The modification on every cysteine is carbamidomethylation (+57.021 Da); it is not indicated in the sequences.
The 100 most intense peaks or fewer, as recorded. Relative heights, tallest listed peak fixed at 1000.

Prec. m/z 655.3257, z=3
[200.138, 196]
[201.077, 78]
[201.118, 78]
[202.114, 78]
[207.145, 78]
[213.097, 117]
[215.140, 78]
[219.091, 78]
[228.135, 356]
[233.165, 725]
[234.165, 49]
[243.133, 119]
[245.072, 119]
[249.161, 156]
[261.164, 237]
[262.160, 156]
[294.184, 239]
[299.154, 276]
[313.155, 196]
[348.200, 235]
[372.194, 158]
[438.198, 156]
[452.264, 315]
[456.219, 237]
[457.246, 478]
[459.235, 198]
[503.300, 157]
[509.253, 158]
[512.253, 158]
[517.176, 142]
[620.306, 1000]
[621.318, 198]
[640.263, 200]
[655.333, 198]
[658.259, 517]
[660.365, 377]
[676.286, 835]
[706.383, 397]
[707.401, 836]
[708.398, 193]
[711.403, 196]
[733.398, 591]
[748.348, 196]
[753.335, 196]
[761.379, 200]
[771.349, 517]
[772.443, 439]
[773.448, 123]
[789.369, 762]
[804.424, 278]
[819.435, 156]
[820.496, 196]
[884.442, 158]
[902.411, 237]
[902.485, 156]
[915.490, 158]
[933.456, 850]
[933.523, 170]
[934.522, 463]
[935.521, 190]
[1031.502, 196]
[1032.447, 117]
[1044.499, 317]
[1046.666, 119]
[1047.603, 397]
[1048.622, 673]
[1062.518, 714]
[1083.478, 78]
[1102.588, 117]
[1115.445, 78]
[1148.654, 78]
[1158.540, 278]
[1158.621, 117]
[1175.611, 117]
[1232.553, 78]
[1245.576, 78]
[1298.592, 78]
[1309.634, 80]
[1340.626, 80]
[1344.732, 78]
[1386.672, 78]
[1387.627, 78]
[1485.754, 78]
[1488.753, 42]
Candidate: ETKDSDIIEEAIYYFK - 99%
Modifications: none
Monoisotopic mass: 1962.9462 Da
Bonds covered: 9 of 15
Observed mass: 1962.955 Da
Order not shown by the fragments: E1-D6, F15-K16
Peak assignments:
294.184	y2+
456.219	b4-H2O+
457.246	y3+
620.306	y4+
658.259	b6-H2O+
676.286	b6+
733.398	y5+
771.349	b7-H2O+
789.369	b7+
804.424	y6+
884.442	b8-H2O+
933.456	y7+
1031.502	b9+
1044.499	y8-H2O+
1062.518	y8+
1175.611	y9+
1386.672	y11-NH3+

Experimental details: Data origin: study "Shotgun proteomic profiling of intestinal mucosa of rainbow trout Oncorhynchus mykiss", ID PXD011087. The sample was obtained from Oncorhynchus mykiss. Experimental condition: material: posterior intestinal mucosa; treatment: Yersinia ruckeri biotype 1 (CSF007-82) bath exposure; time: 3 days post exposure; extract: FASP tryptic digest. enzyme=trypsin. Spectra from TripleTOF 5600.